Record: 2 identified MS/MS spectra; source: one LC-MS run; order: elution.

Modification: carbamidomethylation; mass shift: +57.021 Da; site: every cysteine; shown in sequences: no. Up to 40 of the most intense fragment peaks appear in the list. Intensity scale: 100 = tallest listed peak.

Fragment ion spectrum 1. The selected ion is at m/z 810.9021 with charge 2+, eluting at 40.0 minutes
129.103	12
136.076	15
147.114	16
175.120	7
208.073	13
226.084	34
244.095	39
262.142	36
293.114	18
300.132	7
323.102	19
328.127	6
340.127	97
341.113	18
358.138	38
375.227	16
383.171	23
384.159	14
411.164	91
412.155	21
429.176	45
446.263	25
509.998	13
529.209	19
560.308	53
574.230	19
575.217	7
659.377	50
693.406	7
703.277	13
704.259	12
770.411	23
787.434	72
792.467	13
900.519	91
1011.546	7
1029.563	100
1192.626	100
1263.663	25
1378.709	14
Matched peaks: 147.114 -> y(1) +K; 262.142 -> y(2) +D; 375.227 -> y(3) +I; 446.263 -> y(4) +A; 560.308 -> y(5) +N; 659.377 -> y(6) +V; 787.434 -> y(7) +Q; 900.519 -> y(8) +I; 1029.563 -> y(9) +E; 1192.626 -> y(10) +Y; 1263.663 -> y(11) +A; 244.095 -> b(2) +EN; 358.138 -> b(3) +N; 429.176 -> b(4) +A; 129.103 -> y(1)-H2O; 770.411 -> y(7)-NH3; 1011.546 -> y(9)-H2O; 226.084 -> b(2)-H2O; 340.127 -> b(3)-H2O; 341.113 -> b(3)-NH3; 411.164 -> b(4)-H2O; 574.230 -> b(5)-H2O; 575.217 -> b(5)-NH3; 703.277 -> b(6)-H2O; 704.259 -> b(6)-NH3; 293.114 -> internal YE; 300.132 -> internal NNA; 136.076 -> imm. Y
Candidates:
- ENNAYEIQVNAIDK [0.99]
Modifications: none | Calculated mass: 1619.7791 Da | Precursor error: +6.5 ppm | Bond coverage: 12 of 13 | Organism: Homo sapiens | Precursor neutral mass: 1619.790 Da | Residues the ladder does not order: E1-N2

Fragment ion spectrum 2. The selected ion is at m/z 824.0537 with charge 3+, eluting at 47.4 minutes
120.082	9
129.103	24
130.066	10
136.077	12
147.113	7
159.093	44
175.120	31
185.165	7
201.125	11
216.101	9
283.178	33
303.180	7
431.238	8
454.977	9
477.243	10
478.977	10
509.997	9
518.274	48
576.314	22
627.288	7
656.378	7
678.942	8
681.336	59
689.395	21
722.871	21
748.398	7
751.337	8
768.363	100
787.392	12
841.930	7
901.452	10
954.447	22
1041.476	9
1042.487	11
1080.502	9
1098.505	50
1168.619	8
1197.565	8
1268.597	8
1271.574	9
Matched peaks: 175.120 -> y(1) +R; 303.180 -> y(2) +Q; 431.238 -> y(3) +Q; 518.274 -> y(4) +S; 681.336 -> y(5) +Y; 768.363 -> y(6) +S; 954.447 -> y(7) +W; 1041.476 -> y(8) +S; 1098.505 -> y(9) +G; 1197.565 -> y(10) +V; 1268.597 -> y(11) +A; 751.337 -> y(6)-NH3; 1080.502 -> y(9)-H2O; 136.077 -> imm. Y; 159.093 -> imm. W; 1042.487 -> y(8) iso1
Candidates:
- [Acetyl]-TADKPTLVCSSAVGSWSYSQQR [0.90]
Modifications: acetylation on the N-terminus | Calculated mass: 2469.1594 Da | Precursor error: -8.2 ppm | Bond coverage: 11 of 21 | Organism: Homo sapiens | Precursor neutral mass: 2469.139 Da | Residues the ladder does not order: T1-S11

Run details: Taxon: Homo sapiens. Frag. method: HCD.